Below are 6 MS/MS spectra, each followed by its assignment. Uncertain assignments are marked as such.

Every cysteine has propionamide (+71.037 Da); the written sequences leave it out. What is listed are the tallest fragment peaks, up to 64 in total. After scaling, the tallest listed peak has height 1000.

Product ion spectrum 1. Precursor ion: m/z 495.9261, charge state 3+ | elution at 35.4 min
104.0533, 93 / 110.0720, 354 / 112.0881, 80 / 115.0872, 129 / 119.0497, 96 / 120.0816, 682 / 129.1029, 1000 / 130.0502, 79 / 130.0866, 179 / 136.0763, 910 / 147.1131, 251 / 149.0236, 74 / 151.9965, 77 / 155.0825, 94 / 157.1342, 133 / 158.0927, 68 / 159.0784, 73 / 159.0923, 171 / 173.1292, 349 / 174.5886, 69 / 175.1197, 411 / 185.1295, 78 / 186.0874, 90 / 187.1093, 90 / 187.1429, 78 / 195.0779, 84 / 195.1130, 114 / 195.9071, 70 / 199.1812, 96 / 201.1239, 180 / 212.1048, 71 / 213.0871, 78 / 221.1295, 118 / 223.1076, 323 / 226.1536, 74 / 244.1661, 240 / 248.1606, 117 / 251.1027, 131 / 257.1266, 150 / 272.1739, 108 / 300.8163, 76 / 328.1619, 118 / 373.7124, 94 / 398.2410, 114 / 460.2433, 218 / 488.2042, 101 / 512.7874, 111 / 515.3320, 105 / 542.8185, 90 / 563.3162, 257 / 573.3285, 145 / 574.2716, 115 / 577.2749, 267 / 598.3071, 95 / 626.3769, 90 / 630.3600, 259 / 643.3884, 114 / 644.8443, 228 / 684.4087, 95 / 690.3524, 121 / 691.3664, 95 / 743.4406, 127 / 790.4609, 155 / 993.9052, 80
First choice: no confident match

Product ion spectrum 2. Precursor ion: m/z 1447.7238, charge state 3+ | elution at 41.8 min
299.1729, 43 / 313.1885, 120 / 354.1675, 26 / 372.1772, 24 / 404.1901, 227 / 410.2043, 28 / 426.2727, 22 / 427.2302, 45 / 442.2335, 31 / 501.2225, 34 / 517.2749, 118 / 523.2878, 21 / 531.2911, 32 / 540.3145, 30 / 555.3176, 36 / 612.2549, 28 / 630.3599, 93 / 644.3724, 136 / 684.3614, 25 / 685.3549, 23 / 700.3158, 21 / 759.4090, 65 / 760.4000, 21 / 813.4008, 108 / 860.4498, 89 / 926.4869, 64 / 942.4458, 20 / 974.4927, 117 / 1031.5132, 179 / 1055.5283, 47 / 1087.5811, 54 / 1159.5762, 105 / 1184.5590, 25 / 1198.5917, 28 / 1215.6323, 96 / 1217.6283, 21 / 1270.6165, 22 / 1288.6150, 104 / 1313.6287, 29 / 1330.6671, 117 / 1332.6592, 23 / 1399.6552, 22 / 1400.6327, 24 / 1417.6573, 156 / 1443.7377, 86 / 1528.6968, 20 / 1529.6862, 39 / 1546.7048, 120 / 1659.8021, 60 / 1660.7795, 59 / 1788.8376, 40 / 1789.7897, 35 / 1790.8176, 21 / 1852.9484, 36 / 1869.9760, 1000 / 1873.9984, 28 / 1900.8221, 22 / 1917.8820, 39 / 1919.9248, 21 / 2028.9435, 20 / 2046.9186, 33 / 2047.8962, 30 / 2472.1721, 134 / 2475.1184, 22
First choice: unassigned

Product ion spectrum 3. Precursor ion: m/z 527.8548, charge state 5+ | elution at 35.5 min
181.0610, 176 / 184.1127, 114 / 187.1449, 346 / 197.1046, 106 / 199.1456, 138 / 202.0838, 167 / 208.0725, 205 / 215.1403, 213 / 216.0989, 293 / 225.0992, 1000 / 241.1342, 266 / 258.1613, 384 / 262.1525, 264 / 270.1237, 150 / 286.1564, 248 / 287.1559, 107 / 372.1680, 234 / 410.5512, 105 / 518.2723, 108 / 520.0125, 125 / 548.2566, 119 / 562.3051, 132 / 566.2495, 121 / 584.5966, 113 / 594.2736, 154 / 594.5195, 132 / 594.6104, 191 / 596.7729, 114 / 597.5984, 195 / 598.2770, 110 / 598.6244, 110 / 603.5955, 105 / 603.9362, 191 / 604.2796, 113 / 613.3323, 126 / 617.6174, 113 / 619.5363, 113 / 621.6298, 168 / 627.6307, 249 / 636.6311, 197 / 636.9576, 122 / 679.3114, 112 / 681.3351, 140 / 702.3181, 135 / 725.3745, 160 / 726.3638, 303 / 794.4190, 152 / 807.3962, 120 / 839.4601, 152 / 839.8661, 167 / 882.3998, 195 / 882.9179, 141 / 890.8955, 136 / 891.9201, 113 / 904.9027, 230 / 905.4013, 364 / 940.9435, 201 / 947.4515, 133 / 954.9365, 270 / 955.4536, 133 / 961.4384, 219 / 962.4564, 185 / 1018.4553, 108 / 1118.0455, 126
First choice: unidentified

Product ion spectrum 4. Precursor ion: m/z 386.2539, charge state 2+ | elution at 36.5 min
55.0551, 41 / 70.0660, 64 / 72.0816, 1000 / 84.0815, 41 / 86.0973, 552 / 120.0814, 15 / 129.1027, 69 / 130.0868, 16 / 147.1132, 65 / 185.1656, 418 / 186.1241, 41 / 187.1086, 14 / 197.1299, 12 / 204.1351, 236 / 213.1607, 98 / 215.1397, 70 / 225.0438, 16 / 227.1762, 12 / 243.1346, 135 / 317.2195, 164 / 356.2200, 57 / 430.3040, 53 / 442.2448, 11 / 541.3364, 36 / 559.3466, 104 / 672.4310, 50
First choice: VLEILGK, near certain, 98%
Modifications: none; Explained intensity: 95%
Peak assignments:
55.0551, 41 ? / 70.0660, 64 ? / 72.0816, 1000 imm V / 84.0815, 41 imm K-17 / 86.0973, 552 imm L/I / 120.0814, 15 ? / 129.1027, 69 y1-18 / 130.0868, 16 y1-17 / 147.1132, 65 y1 / 185.1656, 418 a2 / 186.1241, 41 y2-18 / 187.1086, 14 y2-17 / 197.1299, 12 ? / 204.1351, 236 y2 / 213.1607, 98 b2 / 215.1397, 70 internal-LE-28 / 225.0438, 16 ? / 227.1762, 12 internal-IL / 243.1346, 135 internal-LE / 317.2195, 164 y3 / 356.2200, 57 internal-LEI / 430.3040, 53 y4 / 442.2448, 11 ? / 541.3364, 36 y5-18 / 559.3466, 104 y5 / 672.4310, 50 y6

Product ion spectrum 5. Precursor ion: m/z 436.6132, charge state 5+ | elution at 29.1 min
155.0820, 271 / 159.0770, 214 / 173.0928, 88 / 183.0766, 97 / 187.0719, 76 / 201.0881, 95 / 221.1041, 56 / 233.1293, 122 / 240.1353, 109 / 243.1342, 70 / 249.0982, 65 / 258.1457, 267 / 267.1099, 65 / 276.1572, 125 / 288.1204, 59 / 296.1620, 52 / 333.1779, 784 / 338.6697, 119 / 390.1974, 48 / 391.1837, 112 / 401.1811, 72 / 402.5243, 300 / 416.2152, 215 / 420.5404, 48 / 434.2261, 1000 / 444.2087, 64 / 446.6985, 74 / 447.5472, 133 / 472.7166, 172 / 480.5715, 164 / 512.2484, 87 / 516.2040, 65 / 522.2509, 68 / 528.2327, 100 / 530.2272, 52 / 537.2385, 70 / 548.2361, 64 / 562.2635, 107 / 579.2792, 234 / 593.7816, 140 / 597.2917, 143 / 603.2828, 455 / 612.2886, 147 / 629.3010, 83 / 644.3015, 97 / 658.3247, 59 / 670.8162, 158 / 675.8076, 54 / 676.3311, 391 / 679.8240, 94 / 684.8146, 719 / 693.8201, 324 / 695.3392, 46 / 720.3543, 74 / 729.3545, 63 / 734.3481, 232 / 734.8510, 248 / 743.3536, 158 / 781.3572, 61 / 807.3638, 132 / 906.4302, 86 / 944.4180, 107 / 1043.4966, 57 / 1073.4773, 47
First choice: EALEHKDREDYVPYTGEK, very likely, 90%
Modifications: none; Explained intensity: 66%
Peak assignments:
155.0820, 271 ? / 159.0770, 214 internal-TG / 173.0928, 88 a2 / 183.0766, 97 b2-18 / 187.0719, 76 internal-GE / 201.0881, 95 b2 / 221.1041, 56 ? / 233.1293, 122 ? / 240.1353, 109 ? / 243.1342, 70 internal-LE / 249.0982, 65 internal-EH-18 / 258.1457, 267 y2-18 / 267.1099, 65 internal-EH / 276.1572, 125 y2 / 288.1204, 59 internal-TGE / 296.1620, 52 b3-18 / 333.1779, 784 y3 / 338.6697, 119 y6-18^2 / 390.1974, 48 ? / 391.1837, 112 ? / 401.1811, 72 internal-DRE / 402.5243, 300 ? / 416.2152, 215 y4-18 / 420.5404, 48 ? / 434.2261, 1000 y4 / 444.2087, 64 ? / 446.6985, 74 ? / 447.5472, 133 ? / 472.7166, 172 ? / 480.5715, 164 ? / 512.2484, 87 ? / 516.2040, 65 internal-DRED / 522.2509, 68 ? / 528.2327, 100 ? / 530.2272, 52 ? / 537.2385, 70 ? / 548.2361, 64 internal-PYTGE / 562.2635, 107 b5-18 / 579.2792, 234 y5-18 / 593.7816, 140 ? / 597.2917, 143 y5 / 603.2828, 455 b10-18^2 / 612.2886, 147 b10^2 / 629.3010, 83 ? / 644.3015, 97 ? / 658.3247, 59 ? / 670.8162, 158 ? / 675.8076, 54 ? / 676.3311, 391 y6-18 / 679.8240, 94 ? / 684.8146, 719 b11-18^2 / 693.8201, 324 b11^2 / 695.3392, 46 ? / 720.3543, 74 ? / 729.3545, 63 ? / 734.3481, 232 b12-18^2 / 734.8510, 248 b12-18^2 13C / 743.3536, 158 b12^2 / 781.3572, 61 ? / 807.3638, 132 ? / 906.4302, 86 ? / 944.4180, 107 ? / 1043.4966, 57 ? / 1073.4773, 47 ?

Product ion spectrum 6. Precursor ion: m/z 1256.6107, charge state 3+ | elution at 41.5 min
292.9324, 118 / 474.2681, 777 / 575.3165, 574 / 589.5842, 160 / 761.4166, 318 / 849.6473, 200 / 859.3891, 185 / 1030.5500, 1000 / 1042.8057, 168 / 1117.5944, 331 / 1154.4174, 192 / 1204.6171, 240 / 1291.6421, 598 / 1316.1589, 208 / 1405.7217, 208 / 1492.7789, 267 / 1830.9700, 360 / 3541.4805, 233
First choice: DISAQEGASPASLM[+15.9949]AM[+15.9949]GTTSPQLSLSSSPTASVTPTTR, toss-up, 60%
Peak assignments:
292.9324, 118 ? / 474.2681, 777 y4 / 575.3165, 574 y5 / 589.5842, 160 ? / 761.4166, 318 y7 / 849.6473, 200 ? / 859.3891, 185 b9 / 1030.5500, 1000 y10 / 1042.8057, 168 ? / 1117.5944, 331 y11 / 1154.4174, 192 ? / 1204.6171, 240 y12 / 1291.6421, 598 y13 / 1316.1589, 208 ? / 1405.7217, 208 ? / 1492.7789, 267 ? / 1830.9700, 360 ? / 3541.4805, 233 ?

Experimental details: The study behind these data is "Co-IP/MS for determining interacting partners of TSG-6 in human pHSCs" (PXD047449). The sample material stems from Homo sapiens. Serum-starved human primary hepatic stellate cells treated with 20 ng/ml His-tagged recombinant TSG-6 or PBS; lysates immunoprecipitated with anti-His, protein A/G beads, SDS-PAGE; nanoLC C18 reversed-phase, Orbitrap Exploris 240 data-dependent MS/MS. The sample: material: primary hepatic stellate cells; treatment: vehicle (PBS); time: 2 h; extract: anti-His tag co-immunoprecipitation. Digested with trypsin. Fragment ions were generated by HCD.